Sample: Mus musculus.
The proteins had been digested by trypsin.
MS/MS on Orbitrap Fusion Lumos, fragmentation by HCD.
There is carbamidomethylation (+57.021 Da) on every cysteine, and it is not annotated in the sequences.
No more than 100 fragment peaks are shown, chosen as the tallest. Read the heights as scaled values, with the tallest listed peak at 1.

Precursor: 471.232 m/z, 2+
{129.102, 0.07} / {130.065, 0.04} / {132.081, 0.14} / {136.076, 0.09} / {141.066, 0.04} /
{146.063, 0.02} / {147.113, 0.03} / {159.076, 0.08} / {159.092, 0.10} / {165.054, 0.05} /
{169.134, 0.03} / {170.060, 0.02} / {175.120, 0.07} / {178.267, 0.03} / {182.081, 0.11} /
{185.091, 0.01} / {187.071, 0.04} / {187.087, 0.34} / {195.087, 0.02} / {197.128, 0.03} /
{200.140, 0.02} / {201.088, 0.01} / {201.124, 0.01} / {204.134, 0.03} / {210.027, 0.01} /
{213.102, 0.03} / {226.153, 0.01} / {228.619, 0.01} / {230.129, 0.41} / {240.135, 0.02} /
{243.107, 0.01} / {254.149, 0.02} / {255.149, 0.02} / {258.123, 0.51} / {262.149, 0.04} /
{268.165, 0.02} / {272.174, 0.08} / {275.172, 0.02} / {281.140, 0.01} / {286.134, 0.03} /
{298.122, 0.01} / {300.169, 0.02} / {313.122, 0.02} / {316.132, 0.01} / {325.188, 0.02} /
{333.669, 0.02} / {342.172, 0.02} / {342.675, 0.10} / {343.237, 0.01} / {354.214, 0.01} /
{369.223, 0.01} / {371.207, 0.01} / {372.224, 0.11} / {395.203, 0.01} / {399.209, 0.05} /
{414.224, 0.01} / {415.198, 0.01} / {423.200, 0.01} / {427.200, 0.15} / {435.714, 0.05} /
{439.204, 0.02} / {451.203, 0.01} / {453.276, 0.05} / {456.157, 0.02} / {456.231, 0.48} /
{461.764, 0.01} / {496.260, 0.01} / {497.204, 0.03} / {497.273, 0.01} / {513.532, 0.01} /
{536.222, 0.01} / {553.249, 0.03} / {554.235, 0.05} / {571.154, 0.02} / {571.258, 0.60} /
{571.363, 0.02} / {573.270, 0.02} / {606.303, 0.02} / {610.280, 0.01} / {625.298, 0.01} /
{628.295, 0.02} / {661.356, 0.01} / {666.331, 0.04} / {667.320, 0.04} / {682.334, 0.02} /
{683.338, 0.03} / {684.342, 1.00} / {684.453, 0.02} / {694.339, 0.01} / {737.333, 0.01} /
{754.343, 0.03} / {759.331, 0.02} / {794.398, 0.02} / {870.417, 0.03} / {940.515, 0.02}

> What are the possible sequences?
AWLDGHSR, 99%

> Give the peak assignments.
175.120: y1 +R, 262.149: y2 +S, 399.209: y3 +H, 456.231: y4 +G, 228.619: y4++, 571.258: y5 +D, 286.134: y5++, 684.342: y6 +L, 342.675: y6++, 870.417: y7 +W, 435.714: y7++, 258.123: b2 +AW, 371.207: b3 +L, 439.204: y4-NH3, 553.249: y5-H2O, 554.235: y5-NH3, 666.331: y6-H2O, 667.320: y6-NH3, 333.669: y6-H2O++, 427.200: y7-NH3++, 230.129: a2, 195.087: internal GH, 272.174: internal WL-CO, 300.169: internal WL, 415.198: internal WLD, 423.200: internal LDGH, 159.092: immonium W
Looks chimeric with: GEEKPSMY [z=2] - 182.081: y1, 187.071: b2, 313.122: y2, 497.204: y4, 625.298: y5, 628.295: b6, 754.343: y6, 759.331: b7